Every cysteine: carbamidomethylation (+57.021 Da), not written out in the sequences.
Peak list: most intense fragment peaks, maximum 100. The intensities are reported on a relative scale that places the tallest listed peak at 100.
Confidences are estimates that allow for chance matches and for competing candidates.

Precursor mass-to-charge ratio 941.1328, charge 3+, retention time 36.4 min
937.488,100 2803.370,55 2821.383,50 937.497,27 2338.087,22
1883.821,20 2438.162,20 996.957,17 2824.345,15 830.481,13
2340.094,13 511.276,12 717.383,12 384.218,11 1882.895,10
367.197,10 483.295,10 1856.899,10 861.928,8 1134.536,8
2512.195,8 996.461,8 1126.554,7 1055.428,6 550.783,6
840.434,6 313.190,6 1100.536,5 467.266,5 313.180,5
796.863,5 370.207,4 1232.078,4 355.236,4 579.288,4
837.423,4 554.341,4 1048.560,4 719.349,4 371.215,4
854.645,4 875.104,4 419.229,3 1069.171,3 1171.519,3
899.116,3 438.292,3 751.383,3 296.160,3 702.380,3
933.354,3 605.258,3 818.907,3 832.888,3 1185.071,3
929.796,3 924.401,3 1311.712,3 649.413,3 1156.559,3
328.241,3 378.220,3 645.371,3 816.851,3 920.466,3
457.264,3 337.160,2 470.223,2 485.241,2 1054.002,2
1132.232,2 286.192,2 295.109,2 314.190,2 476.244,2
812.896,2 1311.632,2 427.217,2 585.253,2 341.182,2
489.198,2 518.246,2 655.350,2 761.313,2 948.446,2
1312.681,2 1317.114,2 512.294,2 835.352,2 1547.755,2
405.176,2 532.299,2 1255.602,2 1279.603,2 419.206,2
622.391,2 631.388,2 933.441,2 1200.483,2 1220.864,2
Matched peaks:
- 511.28: y_5
- 840.43: y_8 +SLE
- 937.49: y_9 +P
- 1100.54: y_10 +Y
- 550.78: y_10++
- 579.29: y_11++ +G
- 996.46: y_18++
- 1134.54: y_20++ +YL
- 2438.16: y_22 +VA
- 1311.63: y_24++ +LA
- 313.19: b_3 +QAL
- 483.30: b_5 +AV
- 717.38: b_7 +AY
- 830.48: b_8 +L
- 751.38: b_14++
- 920.47: y_9-NH3
- 296.16: b_3-NH3
- 367.20: b_4-NH3
- 1279.60: b_24-H2O++
- 2821.38: prec
- 337.16: int. GAHA
- 341.18: int. PKD
- 355.24: int. ALAV
- 405.18: int. GYPS
- 427.22: int. PSLE
- 470.22: int. PKDE
- 585.25: int. PKDED
- 996.96: y_18++ 13C
Leading candidate: QALAVAYLPKDEDSYGYPSLEGAHAR (very high)
Mods: none; Elemental formula: C126H189N33O41; Calculated monoisotopic mass: 2820.3719 Da; Mass error: +1.7 ppm; Explained intensity: 46%; Protein match: Glycosyltransferase (CCNA_01065, A0A0H3C5G2); Position in protein: 247-272; Taxon: Caulobacter vibrioides; Neutral mass: 2820.377 Da; Stretches of unproven order: Q1-A2, P9-S14, S19-E21, G22-R26

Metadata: The sample comes from Caulobacter vibrioides NA1000. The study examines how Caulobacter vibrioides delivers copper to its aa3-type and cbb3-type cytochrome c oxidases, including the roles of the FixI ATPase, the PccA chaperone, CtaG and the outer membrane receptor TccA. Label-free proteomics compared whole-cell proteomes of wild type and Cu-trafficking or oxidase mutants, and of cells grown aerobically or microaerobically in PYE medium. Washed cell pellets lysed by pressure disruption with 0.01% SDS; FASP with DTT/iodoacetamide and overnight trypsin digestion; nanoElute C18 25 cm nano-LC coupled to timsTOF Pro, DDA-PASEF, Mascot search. Sample details: strain: NA1000; material: whole cells. The proteins were cleaved with trypsin. Recorded on timsTOF Pro.